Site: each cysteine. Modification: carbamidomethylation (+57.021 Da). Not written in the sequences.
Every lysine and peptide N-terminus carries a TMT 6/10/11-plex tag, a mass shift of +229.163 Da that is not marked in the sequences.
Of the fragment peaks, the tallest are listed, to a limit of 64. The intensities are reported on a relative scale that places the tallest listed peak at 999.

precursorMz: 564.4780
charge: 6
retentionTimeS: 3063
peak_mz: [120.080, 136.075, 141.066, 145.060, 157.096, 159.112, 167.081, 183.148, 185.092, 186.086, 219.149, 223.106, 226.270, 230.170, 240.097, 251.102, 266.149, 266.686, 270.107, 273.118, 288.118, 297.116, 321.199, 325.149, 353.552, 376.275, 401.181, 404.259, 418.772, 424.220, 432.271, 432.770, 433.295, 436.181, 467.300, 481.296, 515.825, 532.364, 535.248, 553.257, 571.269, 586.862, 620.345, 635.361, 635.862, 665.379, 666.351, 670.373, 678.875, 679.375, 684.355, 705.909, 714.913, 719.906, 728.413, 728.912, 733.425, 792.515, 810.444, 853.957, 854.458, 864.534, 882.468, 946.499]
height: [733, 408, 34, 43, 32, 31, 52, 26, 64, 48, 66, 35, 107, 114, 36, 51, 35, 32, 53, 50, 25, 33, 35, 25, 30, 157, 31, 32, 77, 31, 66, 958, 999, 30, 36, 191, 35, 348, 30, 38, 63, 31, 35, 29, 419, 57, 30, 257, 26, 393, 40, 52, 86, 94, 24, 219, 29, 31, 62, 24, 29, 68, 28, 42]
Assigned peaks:
- 376.275: y1+
- 433.295: y2+
- 532.364: y3+
- 266.686: y3++
- 792.515: y5+
- 404.259: b3++
- 864.534: b4+
- 432.770: b4++
- 481.296: b5++
- 635.862: b8++
- 679.375: b9++
- 728.912: b10++
- 810.444: b11++
- 853.957: b12++
- 882.468: b13++
- 946.499: b14++
- 670.373: b9-H2O++
- 719.906: b10-H2O++
- 145.060: internal SG
- 157.096: internal VG
- 167.081: internal PS-H2O
- 185.092: internal PS
- 186.086: internal GQ
- 223.106: internal YS-CO
- 251.102: internal YS
- 270.107: internal GTE-H2O
- 273.118: internal SGQ
- 288.118: internal GTE
- 436.181: internal YSGQ
- 571.269: internal PSVGTE
- 120.080: F immonium
- 136.075: Y immonium
- 230.170: cleaved tag
- 854.458: b12++ iso1
ID: KYGGPPPDSVYSGQQPSVGTEIFVGK
ID confidence: 99%
Modified residues: only the fixed ones | Molecular formula: C146[13C]12H244N33[15N]3O45 | Theoretical neutral mass: 3380.8225 Da | Matched intensity: 83% | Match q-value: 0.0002 | Protein: Heterogeneous nuclear ribonucleoprotein Q (SYNCRIP, O60506) | Species: Homo sapiens | Observed mass: 3380.824 Da

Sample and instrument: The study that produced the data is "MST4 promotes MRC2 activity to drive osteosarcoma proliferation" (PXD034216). Origin (species): Homo sapiens. Experimental condition: strain: SaOS-2; material: osteosarcoma cells; tmt mix: MST4 overexpression and empty vector control, three replicates each. Enzyme used for proteolysis: trypsin. Mass spectrometer Orbitrap Fusion, fragmentation HCD.